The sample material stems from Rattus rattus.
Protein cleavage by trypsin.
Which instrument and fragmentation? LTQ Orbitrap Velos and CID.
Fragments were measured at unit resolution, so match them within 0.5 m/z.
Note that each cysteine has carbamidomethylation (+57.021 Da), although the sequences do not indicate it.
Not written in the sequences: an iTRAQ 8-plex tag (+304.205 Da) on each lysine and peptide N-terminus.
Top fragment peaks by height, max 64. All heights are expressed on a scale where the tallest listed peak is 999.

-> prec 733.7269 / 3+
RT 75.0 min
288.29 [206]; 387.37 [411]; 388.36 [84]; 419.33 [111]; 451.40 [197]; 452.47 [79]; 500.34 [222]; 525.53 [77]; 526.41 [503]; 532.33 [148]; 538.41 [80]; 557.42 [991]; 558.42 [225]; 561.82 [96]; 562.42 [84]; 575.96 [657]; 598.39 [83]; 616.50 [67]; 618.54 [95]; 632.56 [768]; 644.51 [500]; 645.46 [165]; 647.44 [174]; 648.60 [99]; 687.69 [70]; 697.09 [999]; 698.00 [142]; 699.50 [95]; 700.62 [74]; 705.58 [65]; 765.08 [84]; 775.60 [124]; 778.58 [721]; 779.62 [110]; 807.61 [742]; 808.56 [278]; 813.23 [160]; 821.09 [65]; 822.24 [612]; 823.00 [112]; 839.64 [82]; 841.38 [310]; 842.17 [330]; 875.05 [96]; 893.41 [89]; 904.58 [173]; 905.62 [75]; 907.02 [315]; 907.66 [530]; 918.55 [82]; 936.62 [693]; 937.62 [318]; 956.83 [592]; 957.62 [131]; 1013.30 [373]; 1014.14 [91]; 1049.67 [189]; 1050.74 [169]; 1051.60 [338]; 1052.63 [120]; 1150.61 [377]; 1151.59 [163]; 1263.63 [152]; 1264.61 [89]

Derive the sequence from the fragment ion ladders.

Precursor m/z = 733.7269, charge = 3+, neutral mass = 2198.159 Da.

The y series is read from the C-terminus and starts from water plus a proton (19.018):
y2 288.29: +269.27 = a gap, perhaps L/I + R
y3 387.37: +99.08 = V
y4 500.34: +112.97 = L/I
y5 557.42: +57.08 = G
y6 644.51: +87.09 = S
y7 807.61: +163.10 = Y
y8 936.62: +129.01 = E
y9 1049.67: +113.05 = L/I
What remains between the final y ion and the whole peptide (MH+)? 1149.50 = a gap that this step does not resolve

Start at 1.007 (a proton) and follow the b series from the N-terminus:
b1 419.33: +418.32 = N with the terminal +304.21
b2 532.33: +113.00 = L/I
b3 647.44: +115.11 = D
b? 775.60: +128.16 = a gap, perhaps Q, or A + G
b? 904.58: +128.98 = E
b? 1051.60: +147.02 = a mass that would fit F, or M(+15.99)
b? 1150.61: +99.01 = V
b? 1263.63: +113.02 = L/I

So far the sequence reads NLD<128.16>E<147.02>VLEYSGLV<269.27>, with masses in place of the unread parts. L stands for leucine or isoleucine, which have the same mass.

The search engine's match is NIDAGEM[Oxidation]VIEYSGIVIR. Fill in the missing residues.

128.16: AG, 128.059 by calculation
147.02: M[Oxidation], 147.035 by calculation
269.27: IR, 269.185 by calculation
Total: 2198.156 Da calculated, 2198.159 Da from the precursor.

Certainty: high
Fragment annotation: b(10)^2+ (697.09), y(5) (557.42), b(9)^2+ (632.56), y(7) (807.61), b(11)^2+ (778.58), y(8) (936.62), b(8)^2+ (575.96), b(12)^2+ (822.24), b(15)^2+ (956.83), y(6) (644.51), y(3) (387.37), b(8) (1150.61), b(16)^2+ (1013.30), b(7) (1051.60), y(8) M+1 (937.62), b(14)^2+ (907.02), y(7) M+1 (808.56), y(5) M+1 (558.42), y(4) (500.34), y(2) (288.29), y(9) (1049.67), b(3) (647.44), b(6) (904.58), y(6) M+1 (645.46), b(8) M+1 (1151.59), b(9) (1263.63), b(2) (532.33), b(5) (775.60), b(7) M+1 (1052.63), b(1) (419.33), b(9) M+1 (1264.61), y(3) M+1 (388.36), y(8)-H2O (918.55), y(9)^2+ (525.53), b(6) M+1 (905.62)